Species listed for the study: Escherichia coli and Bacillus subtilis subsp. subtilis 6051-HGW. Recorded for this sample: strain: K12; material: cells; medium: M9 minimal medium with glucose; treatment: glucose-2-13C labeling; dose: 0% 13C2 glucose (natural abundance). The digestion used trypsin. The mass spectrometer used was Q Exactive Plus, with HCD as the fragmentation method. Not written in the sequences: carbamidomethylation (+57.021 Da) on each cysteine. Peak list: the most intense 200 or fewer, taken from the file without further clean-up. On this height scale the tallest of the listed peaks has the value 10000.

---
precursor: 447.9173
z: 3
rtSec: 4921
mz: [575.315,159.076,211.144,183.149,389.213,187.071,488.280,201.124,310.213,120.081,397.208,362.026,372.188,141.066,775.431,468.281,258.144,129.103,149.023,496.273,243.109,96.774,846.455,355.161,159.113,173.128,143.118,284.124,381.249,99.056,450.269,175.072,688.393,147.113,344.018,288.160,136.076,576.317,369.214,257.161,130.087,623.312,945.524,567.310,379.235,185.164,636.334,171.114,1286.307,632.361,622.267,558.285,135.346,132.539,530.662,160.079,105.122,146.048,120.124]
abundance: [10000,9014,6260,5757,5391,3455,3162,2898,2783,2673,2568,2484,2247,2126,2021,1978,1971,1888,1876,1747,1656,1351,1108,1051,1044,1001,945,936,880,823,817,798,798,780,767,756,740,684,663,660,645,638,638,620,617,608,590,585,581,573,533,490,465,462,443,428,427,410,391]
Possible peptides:
1) DAPLVASLSVNQK, very high
Elemental formula: C58H100N16O20; Bond coverage: 10 of 12; Organism: Escherichia coli; Observed mass: 1340.730 Da
Fragment ions: 129.10 -> y1-H2O; 130.09 -> y1-NH3; 143.12 -> internal VA-CO; 147.11 -> y1; 159.08 -> a2; 160.08 -> a2 M+1; 171.11 -> internal VA; 173.13 -> internal SL-CO; 183.15 -> internal PL-CO; 187.07 -> b2; 201.12 -> internal SL; 211.14 -> internal PL; 243.11 -> internal NQ; 257.16 -> y2-H2O; 258.14 -> y2-NH3; 284.12 -> b3; 288.16 -> y5 2+; 310.21 -> internal PLV; 369.21 -> a4; 372.19 -> y3-NH3; 381.25 -> internal APLV; 389.21 -> y3; 397.21 -> b4; 468.28 -> a5; 488.28 -> y4; 496.27 -> b5; 558.29 -> y5-NH3; 567.31 -> b6; 575.32 -> y5; 576.32 -> y5 M+1; 636.33 -> b7-H2O; 688.39 -> y6; 775.43 -> y7; 846.46 -> y8; 945.52 -> y9